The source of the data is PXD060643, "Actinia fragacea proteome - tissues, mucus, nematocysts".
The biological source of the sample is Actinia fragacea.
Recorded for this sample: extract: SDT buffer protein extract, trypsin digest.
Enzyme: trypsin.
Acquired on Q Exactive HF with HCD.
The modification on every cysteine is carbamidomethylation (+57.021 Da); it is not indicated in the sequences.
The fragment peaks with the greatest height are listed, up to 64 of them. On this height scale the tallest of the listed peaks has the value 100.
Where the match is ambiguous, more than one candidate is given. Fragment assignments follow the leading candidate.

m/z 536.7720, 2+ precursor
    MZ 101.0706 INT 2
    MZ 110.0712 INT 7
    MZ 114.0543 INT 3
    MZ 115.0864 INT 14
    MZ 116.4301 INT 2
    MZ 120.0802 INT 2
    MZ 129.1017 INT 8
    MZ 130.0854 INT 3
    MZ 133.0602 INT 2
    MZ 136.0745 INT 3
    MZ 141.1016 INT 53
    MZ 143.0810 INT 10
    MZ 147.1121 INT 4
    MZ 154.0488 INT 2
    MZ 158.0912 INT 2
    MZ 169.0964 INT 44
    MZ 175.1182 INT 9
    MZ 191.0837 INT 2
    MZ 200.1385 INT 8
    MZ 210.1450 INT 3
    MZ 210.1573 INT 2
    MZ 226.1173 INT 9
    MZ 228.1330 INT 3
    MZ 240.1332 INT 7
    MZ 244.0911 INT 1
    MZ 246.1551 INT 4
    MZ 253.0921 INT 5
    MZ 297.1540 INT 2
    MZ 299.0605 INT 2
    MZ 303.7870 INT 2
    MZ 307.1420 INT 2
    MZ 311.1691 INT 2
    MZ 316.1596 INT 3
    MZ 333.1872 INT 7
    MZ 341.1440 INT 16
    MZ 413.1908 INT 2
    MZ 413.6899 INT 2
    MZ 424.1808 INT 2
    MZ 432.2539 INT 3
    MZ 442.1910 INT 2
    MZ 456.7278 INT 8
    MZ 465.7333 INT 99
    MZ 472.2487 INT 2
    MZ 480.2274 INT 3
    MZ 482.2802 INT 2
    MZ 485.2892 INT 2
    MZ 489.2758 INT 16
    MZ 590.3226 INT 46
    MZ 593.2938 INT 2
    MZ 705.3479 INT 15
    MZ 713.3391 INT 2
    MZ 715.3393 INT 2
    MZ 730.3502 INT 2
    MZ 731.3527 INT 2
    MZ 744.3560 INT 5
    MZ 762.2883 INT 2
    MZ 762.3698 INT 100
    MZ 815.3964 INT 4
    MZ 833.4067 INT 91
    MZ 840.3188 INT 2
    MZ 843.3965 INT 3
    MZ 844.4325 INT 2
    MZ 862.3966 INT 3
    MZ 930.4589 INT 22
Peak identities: 175.1182 -> y1, 432.2539 -> y4, 489.2758 -> y5, 590.3226 -> y6, 705.3479 -> y7, 226.1173 -> b2, 297.1540 -> b3, 158.0912 -> y1-NH3, 472.2487 -> y5-NH3, 101.0706 -> a1
Top hit: QPAADTGGVTR (fairly high, 95%)
Mods: none | Chemical formula: C43H73N15O17 | Theoretical neutral mass: 1071.5309 Da | Precursor mass error: -1.3 ppm | Explained intensity: 15% | Source protein: Uncharacterized protein LOC116297442 (LOC116297442, A0A6P8IA12) | Residues whose order the peaks leave open: Q1-P2, G8-T10